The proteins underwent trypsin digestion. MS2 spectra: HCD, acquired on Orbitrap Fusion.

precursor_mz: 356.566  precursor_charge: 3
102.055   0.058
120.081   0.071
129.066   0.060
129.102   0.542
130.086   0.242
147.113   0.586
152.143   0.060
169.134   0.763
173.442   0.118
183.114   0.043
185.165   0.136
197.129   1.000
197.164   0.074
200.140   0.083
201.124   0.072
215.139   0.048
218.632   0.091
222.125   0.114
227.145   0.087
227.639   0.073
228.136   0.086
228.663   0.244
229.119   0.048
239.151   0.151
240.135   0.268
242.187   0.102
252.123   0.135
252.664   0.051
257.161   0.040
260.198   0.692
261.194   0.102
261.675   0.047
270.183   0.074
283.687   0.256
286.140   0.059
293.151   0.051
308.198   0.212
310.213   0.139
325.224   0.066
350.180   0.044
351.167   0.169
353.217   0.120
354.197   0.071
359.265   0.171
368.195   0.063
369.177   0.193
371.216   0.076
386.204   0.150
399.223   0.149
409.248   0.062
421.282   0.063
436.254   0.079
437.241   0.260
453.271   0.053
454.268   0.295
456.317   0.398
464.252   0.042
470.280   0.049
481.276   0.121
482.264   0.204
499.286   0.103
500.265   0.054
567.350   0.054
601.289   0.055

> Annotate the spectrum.
ion	m/z
y2	260.20
y1	147.11
y1-H2O	129.10
y4	456.32
b2-NH3	240.14
y4^2	228.66
y1-NH3	130.09
b4-NH3	482.26
b3-NH3	369.18
y3	359.27
b2-H2O	239.15
b3	386.20
internal LPV	310.21
b4-H2O	481.28
b4	499.29
y2-H2O	242.19
b2-H2O^2	120.08
b3-H2O	368.20
imm E	102.06
internal ELLP	453.27
b2	257.16

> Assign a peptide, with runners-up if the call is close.
QKELLPVIK
Certainty: high
Also possible: n/a

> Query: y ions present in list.
y1, y2, y3 and y4.